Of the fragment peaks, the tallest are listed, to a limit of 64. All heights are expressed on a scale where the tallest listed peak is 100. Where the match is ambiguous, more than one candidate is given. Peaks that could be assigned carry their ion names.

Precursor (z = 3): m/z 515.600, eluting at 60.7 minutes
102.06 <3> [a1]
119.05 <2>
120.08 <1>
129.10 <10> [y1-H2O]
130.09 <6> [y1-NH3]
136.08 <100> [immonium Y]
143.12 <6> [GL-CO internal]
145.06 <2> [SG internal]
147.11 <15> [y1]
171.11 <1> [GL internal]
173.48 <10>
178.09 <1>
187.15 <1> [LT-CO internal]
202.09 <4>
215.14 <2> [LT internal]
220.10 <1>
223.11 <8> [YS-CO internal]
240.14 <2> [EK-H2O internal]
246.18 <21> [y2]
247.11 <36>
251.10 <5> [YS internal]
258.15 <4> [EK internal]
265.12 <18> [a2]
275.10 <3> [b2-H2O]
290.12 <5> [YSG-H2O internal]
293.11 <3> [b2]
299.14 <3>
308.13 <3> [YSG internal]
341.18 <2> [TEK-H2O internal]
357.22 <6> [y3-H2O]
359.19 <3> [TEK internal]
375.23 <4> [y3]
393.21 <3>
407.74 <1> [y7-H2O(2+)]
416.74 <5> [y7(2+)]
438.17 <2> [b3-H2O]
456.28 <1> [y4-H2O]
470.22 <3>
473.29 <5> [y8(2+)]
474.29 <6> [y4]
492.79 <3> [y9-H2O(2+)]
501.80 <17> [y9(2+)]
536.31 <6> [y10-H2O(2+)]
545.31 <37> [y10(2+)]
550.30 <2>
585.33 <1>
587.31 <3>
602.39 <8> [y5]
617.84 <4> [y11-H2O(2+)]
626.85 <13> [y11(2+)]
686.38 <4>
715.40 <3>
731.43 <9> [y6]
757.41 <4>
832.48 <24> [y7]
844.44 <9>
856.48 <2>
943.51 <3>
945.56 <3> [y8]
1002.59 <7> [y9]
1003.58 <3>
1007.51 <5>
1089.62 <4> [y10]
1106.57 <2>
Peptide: EYYSGLTEKVEVK (confident)
Calculated monoisotopic mass: 1543.7770 Da
Matched intensity: 79%
Organism: Nitratidesulfovibrio vulgaris
Precursor neutral mass: 1543.778 Da
Order not shown by the fragments: E1-Y2

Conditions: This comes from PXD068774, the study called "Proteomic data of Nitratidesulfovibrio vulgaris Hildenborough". The specimen is from Nitratidesulfovibrio vulgaris str. Hildenborough. The enzyme used for digestion was trypsin. Fragmentation was carried out by HCD, with Orbitrap Fusion as the instrument.